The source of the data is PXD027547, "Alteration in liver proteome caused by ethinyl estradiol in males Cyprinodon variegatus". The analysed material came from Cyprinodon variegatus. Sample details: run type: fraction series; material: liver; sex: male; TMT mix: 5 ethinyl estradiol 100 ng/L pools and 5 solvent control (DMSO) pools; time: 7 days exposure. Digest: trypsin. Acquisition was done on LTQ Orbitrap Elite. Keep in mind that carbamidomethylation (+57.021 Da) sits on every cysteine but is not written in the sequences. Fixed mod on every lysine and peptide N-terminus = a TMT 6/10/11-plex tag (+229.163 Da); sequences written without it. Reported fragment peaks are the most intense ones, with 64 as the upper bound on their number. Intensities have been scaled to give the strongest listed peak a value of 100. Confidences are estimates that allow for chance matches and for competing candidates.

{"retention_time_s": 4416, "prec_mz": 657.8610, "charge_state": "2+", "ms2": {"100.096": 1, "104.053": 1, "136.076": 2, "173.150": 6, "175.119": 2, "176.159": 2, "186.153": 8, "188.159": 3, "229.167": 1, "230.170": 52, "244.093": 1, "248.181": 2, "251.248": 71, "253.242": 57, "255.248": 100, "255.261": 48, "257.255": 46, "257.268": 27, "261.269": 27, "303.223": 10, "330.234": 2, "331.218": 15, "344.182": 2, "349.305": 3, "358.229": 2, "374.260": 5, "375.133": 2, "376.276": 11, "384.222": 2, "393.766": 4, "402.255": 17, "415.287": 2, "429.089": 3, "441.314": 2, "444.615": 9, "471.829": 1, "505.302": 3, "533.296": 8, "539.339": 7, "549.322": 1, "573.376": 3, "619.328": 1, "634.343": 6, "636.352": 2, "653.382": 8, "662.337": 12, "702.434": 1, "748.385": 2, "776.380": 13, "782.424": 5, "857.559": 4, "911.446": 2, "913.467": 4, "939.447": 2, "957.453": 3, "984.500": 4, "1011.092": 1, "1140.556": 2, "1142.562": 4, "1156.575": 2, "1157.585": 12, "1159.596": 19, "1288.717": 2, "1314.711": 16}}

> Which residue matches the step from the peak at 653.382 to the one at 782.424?
Gap: 129.042 | Match: glutamate (E) | Residue mass: 129.043

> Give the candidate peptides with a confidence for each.
TAMENYK
Est. probability: 0.99

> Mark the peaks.
104.053 → imm M
136.076 → imm Y
230.170 → cleaved tag
303.223 → a(1)
331.218 → b(1)
374.260 → a(2)
376.276 → y(1)
402.255 → b(2)
505.302 → a(3)
533.296 → b(3)
539.339 → y(2)
634.343 → a(4)
636.352 → y(3)-NH3
653.382 → y(3)
662.337 → b(4)
748.385 → a(5)
776.380 → b(5)
782.424 → y(4)
911.446 → a(6)
913.467 → y(5)
939.447 → b(6)
984.500 → y(6)
1314.711 → parent

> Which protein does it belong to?
Peroxisomal trans-2-enoyl-CoA reductase (A0A3Q2D9Y5), residues 149 to 155.

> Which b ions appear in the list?
b1, b2, b3, b4, b5 and b6.

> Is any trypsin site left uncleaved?
None present.

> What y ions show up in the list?
y1, y2, y3, y4, y5 and y6.